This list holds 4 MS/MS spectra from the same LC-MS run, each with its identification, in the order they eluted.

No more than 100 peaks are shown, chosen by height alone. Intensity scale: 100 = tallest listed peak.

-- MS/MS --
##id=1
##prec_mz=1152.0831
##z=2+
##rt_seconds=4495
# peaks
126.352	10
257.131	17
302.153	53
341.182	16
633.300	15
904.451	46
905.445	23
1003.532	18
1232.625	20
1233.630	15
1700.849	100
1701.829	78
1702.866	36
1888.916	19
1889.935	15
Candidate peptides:
1. AVMISTPEEITQVGTISANGER - 90%
PTMs: none
Explained intensity: 63%
Bond coverage: 7 of 21
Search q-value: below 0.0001
Protein match: Uncharacterized protein (LOC101265626, A0A3Q7FVS7)
Location: 165-186
Matched peaks: b3+ = 302.153 | y6+ = 633.300 | y9+ = 904.451 | y10+ = 1003.532 | y12+ = 1232.625 | y12+ isotope = 1233.630 | y16+ = 1700.849 | y18+ = 1888.916 | y18+ isotope = 1889.935

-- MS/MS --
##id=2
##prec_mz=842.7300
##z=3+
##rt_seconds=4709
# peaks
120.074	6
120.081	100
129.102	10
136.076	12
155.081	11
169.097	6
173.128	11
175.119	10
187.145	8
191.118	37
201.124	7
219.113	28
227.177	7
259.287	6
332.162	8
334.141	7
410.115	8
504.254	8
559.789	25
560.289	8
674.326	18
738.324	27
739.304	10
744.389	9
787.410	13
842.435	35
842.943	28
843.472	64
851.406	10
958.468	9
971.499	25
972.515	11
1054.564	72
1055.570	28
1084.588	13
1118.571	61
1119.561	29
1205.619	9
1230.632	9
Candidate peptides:
1. FADENFSVM(+15.99)HTIPGLLSM(+15.99)ANSGR - 90%
PTMs: oxidation on M9 and oxidation on M18
Explained intensity: 61%
Bond coverage: 7 of 22
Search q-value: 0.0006
Protein match: Peptidyl-prolyl cis-trans isomerase (LOC101251734, A0A3Q7IQ99)
Location: 91-113
Matched peaks: immonium F = 120.081 | internal PG = 155.081 | internal LS-CO = 173.128 | y1+ = 175.119 | a2+ = 191.118 | internal LS = 201.124 | b2+ = 219.113 | internal LL = 227.177 | b3+ = 334.141 | y5+ = 504.254 | y11++ = 559.789 | y11++ isotope = 560.289 | y7-CH4SO+ = 674.326 | y7+ = 738.324 | y8-CH4SO+ = 787.410 | y8+ = 851.406 | y11-CH4SO+ = 1054.564 | y11-CH4SO+ isotope = 1055.570 | y11+ = 1118.571

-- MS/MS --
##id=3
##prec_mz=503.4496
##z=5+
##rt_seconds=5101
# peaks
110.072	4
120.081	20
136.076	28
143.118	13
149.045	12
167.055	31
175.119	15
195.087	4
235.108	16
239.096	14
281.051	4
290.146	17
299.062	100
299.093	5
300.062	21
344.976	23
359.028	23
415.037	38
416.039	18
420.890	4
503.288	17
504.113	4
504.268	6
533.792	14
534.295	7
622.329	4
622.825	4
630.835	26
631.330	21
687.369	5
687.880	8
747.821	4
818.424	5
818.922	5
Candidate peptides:
1. YGLDDNTVDFIGHALALHRDDR - 90%
PTMs: none
Explained intensity: 28%
Bond coverage: 6 of 21
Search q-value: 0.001
Matched peaks: immonium H = 110.072 | immonium F = 120.081 | immonium Y = 136.076 | y1+ = 175.119 | y2+ = 290.146 | y11+++ = 420.890 | y9++ = 533.792 | y9++ isotope = 534.295 | y11++ = 630.835 | y12++ = 687.369 | y14++ = 818.424 | y14++ isotope = 818.922

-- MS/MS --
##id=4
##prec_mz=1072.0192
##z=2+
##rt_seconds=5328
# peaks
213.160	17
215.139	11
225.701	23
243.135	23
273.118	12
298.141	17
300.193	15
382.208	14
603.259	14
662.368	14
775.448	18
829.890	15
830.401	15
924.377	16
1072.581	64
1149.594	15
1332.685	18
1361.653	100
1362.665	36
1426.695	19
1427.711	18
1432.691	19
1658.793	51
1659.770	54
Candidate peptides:
1. VLSANPEAPLNIEC(+57.02)LMDEK - 90%
PTMs: carbamidomethylation on C14
Explained intensity: 52%
Bond coverage: 6 of 18
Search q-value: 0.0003
Matched peaks: b2+ = 213.160 | internal IE-CO = 215.139 | internal IE = 243.135 | internal PEA = 298.141 | b3+ = 300.193 | y14++ = 829.890 | y7+ = 924.377 | y11+ = 1361.653 | y11+ isotope = 1362.665 | y12+ = 1432.691 | y14+ = 1658.793

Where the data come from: This sample is of Solanum lycopersicum origin. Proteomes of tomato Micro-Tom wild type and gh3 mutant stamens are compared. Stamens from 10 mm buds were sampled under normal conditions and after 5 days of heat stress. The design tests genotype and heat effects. Sample conditions: strain: Micro-Tom; material: stamens from 10 mm floral buds. Protein digestion was performed with trypsin. These spectra were measured on Q Exactive.